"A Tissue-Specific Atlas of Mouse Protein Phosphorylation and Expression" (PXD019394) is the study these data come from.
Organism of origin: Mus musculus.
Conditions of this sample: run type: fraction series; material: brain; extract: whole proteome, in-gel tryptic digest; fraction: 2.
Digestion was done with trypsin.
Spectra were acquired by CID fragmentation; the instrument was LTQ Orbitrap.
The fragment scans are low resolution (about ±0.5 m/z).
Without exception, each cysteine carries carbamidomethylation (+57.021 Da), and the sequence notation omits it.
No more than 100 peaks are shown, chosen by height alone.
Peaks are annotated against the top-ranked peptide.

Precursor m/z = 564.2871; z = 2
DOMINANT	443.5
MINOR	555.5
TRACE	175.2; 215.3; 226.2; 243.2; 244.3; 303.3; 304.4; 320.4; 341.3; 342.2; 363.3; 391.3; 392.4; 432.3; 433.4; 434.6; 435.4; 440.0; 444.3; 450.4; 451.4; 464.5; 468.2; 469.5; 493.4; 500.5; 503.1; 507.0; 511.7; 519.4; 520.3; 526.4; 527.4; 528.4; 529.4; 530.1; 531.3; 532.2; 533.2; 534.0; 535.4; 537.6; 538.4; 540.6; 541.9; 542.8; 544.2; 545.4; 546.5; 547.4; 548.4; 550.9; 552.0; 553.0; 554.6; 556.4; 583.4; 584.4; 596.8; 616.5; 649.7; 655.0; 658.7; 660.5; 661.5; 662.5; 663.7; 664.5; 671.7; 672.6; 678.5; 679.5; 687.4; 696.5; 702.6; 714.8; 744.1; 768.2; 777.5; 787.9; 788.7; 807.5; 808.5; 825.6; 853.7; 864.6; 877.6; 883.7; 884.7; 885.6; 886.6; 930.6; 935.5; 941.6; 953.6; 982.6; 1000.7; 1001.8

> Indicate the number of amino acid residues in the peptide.
Number of residues: 10.

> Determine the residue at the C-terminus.
R (arginine).

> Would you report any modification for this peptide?
Negative.

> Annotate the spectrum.
175.2,y(1) +R
303.3,y(3) +GA
432.3,y(4) +E
545.4,y(5) +L
660.5,y(6) +D
885.6,y(8) +PQ
443.5,y(8)++
450.4,b(4)-H2O
451.4,b(4)-NH3
678.5,b(6)-H2O
807.5,b(7)-H2O
935.5,b(9)-H2O
555.5,precursor-H2O++
433.4,y(4) iso1
661.5,y(6) iso1
808.5,b(7)-H2O iso1
886.6,y(8) iso1

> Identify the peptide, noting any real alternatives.
ELPQDLEGAR (prob. 99%)

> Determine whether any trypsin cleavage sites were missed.
There are none.

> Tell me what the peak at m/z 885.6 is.
m/z 885.6 is due to y(8), that is, the last 8 residues (PQDLEGAR), charge 1+.